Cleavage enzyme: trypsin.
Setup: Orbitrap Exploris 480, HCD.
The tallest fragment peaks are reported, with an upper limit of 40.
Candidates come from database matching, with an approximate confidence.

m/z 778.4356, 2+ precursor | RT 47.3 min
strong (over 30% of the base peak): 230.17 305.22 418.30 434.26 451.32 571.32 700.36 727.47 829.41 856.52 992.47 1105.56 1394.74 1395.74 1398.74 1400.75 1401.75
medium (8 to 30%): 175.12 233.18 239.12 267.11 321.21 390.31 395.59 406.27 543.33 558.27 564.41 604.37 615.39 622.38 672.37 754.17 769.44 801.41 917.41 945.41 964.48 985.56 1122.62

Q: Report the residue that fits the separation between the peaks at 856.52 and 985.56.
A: Spacing 129.04 -> glutamate (E), residue mass 129.04.

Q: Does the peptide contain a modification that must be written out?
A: Yes; a TMTpro tag on the N-terminus and a TMTpro tag on K7.

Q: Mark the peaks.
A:
- 451.32: y1
- 564.41: y2
- 727.47: y3
- 856.52: y4
- 985.56: y5
- 1122.62: y6
- 434.26: b1
- 571.32: b2
- 700.36: b3
- 829.41: b4
- 992.47: b5
- 1105.56: b6
- 406.27: a1
- 543.33: a2
- 672.37: a3
- 801.41: a4
- 964.48: a5
- 769.44: precursor-H2O^2
- 239.12: int HE-CO
- 267.11: int HE
- 305.22: intact tag

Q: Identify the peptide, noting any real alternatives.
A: [+304.2071]-EHEEYLK[+304.2071]
Posterior probability: 99%
Competing matches: none found

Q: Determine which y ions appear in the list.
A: y1, y2, y3, y4, y5 and y6.

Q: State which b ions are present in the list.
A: b1, b2, b3, b4, b5 and b6.

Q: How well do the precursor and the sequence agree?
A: Referenced to the computed m/z of 778.4342, the error is +1.8 ppm.